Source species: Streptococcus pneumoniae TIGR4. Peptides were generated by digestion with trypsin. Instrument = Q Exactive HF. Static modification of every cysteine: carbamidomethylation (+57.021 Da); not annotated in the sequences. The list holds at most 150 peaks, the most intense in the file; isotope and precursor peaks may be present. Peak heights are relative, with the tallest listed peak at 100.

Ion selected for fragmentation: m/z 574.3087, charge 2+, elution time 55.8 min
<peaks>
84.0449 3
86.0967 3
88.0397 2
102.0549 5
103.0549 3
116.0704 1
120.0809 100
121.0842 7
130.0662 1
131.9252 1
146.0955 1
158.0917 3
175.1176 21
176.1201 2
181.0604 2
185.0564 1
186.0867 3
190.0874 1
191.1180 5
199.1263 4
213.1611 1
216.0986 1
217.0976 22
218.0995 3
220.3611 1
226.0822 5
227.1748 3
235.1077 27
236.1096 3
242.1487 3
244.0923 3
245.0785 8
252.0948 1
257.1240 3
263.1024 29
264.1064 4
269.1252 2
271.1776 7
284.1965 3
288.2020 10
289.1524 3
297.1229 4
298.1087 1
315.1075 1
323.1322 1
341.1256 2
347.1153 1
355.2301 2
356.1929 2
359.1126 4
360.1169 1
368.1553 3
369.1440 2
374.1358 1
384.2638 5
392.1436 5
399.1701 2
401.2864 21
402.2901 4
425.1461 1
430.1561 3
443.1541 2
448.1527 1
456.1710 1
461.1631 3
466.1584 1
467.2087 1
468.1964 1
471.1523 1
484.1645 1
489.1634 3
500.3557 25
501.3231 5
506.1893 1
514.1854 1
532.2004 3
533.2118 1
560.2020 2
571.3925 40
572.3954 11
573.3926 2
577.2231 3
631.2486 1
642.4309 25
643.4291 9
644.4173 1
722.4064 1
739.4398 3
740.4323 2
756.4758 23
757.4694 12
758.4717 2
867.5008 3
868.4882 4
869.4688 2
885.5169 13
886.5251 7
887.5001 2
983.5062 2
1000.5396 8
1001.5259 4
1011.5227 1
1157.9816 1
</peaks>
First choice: FDENAAVIIR [99%]
Molecular formula: C51H82N14O16; Calculated monoisotopic mass: 1146.6033 Da; Share of listed intensity explained: 78%; Order taken from the database: none
Peaks accounted for: imm(E-18) 84.0449 | imm(L/I) 86.0967 | imm(D) 88.0397 | imm(E) 102.0549 | imm(F) 120.0809 | imm(F) iso1 121.0842 | y1-17 158.0917 | y1 175.1176 | y1 iso1 176.1201 | internal NA 186.0867 | internal VI 213.1611 | internal EN-28 216.0986 | internal EN-18 226.0822 | internal II 227.1748 | a2 235.1077 | a2 iso1 236.1096 | internal AAV 242.1487 | internal EN 244.0923 | internal DE 245.0785 | internal NAA 257.1240 | b2 263.1024 | b2 iso1 264.1064 | y2-17 271.1776 | internal AVI 284.1965 | y2 288.2020 | internal NAAV 356.1929 | b3-18 374.1358 | y3-17 384.2638 | b3 392.1436 | y3 401.2864 | y3 iso1 402.2901 | internal DENA 430.1561 | b4-17 489.1634 | y4 500.3557 | b4 506.1893 | b5-17 560.2020 | y5 571.3925 | y5 iso1 572.3954 | b5 577.2231 | y6 642.4309 | y6 iso1 643.4291 | y7-17 739.4398 | y7 756.4758 | y8-18 867.5008 | y8-17 868.4882 | y8 885.5169 | y8 iso1 886.5251 | y9-17 983.5062 | y9 1000.5396